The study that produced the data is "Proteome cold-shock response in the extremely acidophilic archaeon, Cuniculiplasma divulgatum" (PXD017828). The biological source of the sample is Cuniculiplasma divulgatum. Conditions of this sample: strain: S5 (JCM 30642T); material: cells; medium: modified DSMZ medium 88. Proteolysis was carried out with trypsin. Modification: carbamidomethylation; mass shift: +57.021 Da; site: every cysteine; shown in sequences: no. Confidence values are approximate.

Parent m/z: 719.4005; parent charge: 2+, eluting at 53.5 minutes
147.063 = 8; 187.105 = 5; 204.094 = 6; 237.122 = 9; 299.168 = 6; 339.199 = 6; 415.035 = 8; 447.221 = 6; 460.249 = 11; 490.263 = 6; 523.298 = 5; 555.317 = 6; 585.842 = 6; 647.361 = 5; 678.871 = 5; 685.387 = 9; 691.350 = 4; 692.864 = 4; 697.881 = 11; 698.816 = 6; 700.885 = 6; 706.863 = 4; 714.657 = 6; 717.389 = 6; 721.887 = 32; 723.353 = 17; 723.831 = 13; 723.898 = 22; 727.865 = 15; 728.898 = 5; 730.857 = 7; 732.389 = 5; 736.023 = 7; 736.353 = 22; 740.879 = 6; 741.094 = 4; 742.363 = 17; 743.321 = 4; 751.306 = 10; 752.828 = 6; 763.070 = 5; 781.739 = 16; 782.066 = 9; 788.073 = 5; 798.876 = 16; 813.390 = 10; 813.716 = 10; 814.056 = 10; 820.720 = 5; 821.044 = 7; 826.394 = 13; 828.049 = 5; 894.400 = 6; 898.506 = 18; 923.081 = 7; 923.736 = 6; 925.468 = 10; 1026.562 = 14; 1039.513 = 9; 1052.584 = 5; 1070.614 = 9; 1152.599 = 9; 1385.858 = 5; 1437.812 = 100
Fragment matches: 1437.81 = precursor, 898.51 = y8, 1026.56 = y10, 299.17 = b3, 447.22 = y4
Assignment: LANIGAPQLIGQDK (90%)
Elemental formula: C63H108N18O20; Calculated monoisotopic mass: 1436.7987 Da; Bond coverage: 4 of 13; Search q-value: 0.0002; Source protein: Isopentenyl-diphosphate delta-isomerase (fni, A0A1N5S2H7); Residues: 118-131; Observed mass: 1436.786 Da; Residues the ladder does not order: L1-N3, G5-A6, P7-I10, G11-K14